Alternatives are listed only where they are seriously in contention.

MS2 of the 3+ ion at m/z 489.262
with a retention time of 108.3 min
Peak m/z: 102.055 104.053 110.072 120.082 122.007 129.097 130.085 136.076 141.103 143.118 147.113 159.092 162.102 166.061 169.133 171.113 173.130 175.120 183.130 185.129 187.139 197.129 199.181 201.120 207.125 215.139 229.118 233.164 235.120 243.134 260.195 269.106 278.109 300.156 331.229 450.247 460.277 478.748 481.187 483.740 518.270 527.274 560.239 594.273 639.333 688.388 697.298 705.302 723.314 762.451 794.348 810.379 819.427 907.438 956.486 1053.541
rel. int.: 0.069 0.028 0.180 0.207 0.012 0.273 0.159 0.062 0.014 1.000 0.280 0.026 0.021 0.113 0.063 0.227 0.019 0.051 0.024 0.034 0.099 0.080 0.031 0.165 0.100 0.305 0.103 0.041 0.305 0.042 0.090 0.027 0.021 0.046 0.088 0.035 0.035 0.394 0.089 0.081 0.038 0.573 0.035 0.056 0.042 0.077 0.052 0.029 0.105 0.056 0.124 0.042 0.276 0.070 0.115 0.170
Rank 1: AVEIPHMDIEALK
Estimated confidence: 99%
Chemical formula: C65H108N16O20S
Share of listed intensity explained: 72%
Bonds covered: 9 of 12
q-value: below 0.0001
Stretches of unproven order: A1-V2, D8-I9, E10-A11
Peak assignments:
102.055 → imm. E
104.053 → imm. M
110.072 → imm. H
130.085 → y1-NH3
143.118 → a2
147.113 → y1
171.113 → b2
185.129 → AL internal
207.125 → PH-CO internal
215.139 → EI-CO internal
229.118 → VE internal
235.120 → PH internal
243.134 → EI internal
260.195 → y2
269.106 → HM internal
300.156 → b3
460.277 → y4
478.748 → y8^2+
481.187 → PHMD internal
518.270 → y9-H2O^2+
527.274 → y9^2+
594.273 → PHMDI internal
639.333 → y11-H2O^2+
688.388 → y6
723.314 → PHMDIE internal
819.427 → y7
956.486 → y8
1053.541 → y9

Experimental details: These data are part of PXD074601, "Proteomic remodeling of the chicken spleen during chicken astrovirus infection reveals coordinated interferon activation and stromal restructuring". organism=Gallus gallus. Sample details: strain: specific-pathogen-free White Leghorn; material: spleen; time: 4 days post-infection. Digestion protease: trypsin. Source instrument: Q Exactive.